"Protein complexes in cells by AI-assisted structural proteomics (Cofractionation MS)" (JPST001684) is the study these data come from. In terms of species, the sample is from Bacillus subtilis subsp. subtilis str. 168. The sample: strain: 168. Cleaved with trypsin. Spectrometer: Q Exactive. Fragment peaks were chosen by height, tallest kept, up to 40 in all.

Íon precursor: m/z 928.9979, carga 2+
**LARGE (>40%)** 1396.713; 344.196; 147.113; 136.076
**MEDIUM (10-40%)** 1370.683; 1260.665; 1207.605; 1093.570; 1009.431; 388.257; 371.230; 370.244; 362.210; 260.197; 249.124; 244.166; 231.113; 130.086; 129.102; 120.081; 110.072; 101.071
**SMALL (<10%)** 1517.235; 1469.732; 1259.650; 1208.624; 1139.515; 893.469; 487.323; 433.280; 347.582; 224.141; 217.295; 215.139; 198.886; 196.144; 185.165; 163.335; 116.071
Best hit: FTLVHN[Ammonia-loss]GVIENYVQLK
Certainty: 70%
Precursor neutral mass: 1855.981 Da
What each peak is: 147.113 [y(1)]; 260.197 [y(2)]; 388.257 [y(3)]; 487.323 [y(4)]; 893.469 [y(7)]; 1259.650 [y(11)]; 1396.713 [y(12)]; 249.124 [b(2)]; 362.210 [b(3)]; 1093.570 [b(10)]; 1207.605 [b(11)]; 1370.683 [b(12)]; 1469.732 [b(13)]; 129.102 [y(1)-H2O]; 130.086 [y(1)-NH3]; 370.244 [y(3)-H2O]; 371.230 [y(3)-NH3]; 231.113 [b(2)-H2O]; 344.196 [b(3)-H2O]; 215.139 [int. TL]; 101.071 [Imm-Q]; 110.072 [Imm-H]; 120.081 [Imm-F]; 136.076 [Imm-Y]